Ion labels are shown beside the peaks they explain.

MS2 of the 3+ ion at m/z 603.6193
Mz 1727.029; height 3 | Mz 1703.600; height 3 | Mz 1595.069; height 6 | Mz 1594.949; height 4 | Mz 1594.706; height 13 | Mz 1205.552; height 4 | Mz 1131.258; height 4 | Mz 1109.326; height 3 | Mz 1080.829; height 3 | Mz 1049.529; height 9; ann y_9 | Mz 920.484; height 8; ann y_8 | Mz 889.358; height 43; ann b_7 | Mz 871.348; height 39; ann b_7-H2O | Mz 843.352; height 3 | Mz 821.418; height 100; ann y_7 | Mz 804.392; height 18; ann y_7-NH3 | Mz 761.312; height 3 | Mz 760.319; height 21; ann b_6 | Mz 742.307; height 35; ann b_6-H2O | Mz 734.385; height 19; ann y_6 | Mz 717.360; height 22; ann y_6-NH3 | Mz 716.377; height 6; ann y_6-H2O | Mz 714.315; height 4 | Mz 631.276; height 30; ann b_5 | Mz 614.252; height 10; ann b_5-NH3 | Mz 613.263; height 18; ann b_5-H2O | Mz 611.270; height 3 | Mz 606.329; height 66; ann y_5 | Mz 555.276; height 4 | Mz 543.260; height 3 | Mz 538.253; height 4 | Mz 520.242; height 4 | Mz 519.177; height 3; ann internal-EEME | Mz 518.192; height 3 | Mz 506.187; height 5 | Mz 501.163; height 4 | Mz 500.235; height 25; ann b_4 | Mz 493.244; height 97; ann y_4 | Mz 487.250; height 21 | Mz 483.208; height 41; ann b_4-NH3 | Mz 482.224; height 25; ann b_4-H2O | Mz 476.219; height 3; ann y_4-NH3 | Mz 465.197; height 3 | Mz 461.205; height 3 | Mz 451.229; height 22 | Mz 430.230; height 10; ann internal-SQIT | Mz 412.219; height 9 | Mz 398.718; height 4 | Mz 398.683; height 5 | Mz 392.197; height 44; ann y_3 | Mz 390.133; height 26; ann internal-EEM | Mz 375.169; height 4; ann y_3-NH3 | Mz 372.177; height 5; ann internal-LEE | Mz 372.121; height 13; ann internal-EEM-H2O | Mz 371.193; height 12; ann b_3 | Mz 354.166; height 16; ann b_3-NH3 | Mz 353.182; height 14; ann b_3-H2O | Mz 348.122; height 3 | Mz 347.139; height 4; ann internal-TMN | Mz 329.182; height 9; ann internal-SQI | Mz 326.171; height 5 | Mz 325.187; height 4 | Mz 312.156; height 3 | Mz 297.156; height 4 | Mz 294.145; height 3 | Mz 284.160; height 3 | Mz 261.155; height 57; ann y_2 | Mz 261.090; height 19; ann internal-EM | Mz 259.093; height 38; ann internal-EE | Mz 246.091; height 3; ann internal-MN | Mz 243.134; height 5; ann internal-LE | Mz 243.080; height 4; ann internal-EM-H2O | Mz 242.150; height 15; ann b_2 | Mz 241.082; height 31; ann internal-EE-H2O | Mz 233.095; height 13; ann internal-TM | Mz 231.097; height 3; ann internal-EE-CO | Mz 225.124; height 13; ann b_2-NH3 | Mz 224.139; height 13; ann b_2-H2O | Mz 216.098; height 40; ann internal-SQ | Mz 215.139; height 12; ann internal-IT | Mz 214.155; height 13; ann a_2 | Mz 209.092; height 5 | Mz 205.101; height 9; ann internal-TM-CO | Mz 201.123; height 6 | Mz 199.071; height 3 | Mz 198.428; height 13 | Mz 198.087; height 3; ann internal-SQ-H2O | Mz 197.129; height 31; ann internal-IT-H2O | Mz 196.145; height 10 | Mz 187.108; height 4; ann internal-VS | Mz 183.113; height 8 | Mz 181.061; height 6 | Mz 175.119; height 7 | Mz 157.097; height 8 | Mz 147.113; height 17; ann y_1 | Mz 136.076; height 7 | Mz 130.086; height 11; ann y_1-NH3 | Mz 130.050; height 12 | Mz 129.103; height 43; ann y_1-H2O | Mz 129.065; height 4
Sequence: QLEEMEEVSQITMNK
Conf.: 99%
Not ruled out: none close
Elemental formula: C74H125N19O29S2
Mass error: +1.6 ppm
Bonds covered: 13 of 14
Stretches of unproven order: Q1-L2

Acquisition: The sample comes from Schistosoma mansoni. Recorded for this sample: material: esophageal fragment; time: adult, 45 days after mouse infection. The peptides result from digestion with trypsin.